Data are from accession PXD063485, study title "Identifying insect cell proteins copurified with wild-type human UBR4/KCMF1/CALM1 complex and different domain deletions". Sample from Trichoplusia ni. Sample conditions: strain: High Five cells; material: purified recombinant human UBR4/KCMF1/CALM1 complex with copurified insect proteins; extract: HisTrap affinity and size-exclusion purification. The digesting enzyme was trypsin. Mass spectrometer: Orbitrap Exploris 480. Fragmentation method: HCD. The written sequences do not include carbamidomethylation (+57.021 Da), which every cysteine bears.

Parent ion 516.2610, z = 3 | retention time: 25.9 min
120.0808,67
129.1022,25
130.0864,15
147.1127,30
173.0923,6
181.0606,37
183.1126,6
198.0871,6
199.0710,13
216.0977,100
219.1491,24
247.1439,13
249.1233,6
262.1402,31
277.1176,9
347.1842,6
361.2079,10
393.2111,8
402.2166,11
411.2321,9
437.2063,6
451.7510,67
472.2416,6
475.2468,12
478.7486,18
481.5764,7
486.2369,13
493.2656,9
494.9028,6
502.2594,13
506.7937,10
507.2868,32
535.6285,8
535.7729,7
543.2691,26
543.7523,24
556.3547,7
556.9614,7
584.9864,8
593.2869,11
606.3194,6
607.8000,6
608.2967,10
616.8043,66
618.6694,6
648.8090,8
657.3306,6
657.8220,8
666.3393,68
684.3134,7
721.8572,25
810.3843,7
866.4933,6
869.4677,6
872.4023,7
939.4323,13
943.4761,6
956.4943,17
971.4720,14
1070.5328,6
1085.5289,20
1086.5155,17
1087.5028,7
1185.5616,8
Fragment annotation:
* 147.11 = y1 +K
* 262.14 = y2 +D
* 361.21 = y3 +V
* 475.25 = y4 +N
* 869.47 = y7 +TRH
* 956.49 = y8 +S
* 478.75 = y8²⁺
* 1085.53 = y9 +E
* 543.27 = y9²⁺
* 616.80 = y10²⁺ +F
* 666.34 = y11²⁺ +V
* 216.10 = b2 +SQ
* 129.10 = y1-H2O
* 130.09 = y1-NH3
* 607.80 = y10-H2O²⁺
* 608.30 = y10-NH3²⁺
* 657.33 = y11-H2O²⁺
* 657.82 = y11-NH3²⁺
* 721.86 = y12-NH3²⁺
* 198.09 = b2-H2O
* 199.07 = b2-NH3
* 219.15 = int VF-CO
* 247.14 = int VF
* 249.12 = int FE-CO
* 277.12 = int FE
* 120.08 = Imm-F
Match: SQVFESTRHNVDK, probability 99%
PTMs: none | Theoretical neutral mass: 1545.7536 Da | Mass error: +4.9 ppm | Intensity explained: 59% | Protein: Ankyrin repeat domain-containing protein 17 isoform X1 (LOC113496677, A0A7E5VUF2) | Protein positions: 1839-1851 | Order taken from the database: S1-Q2, T7-H9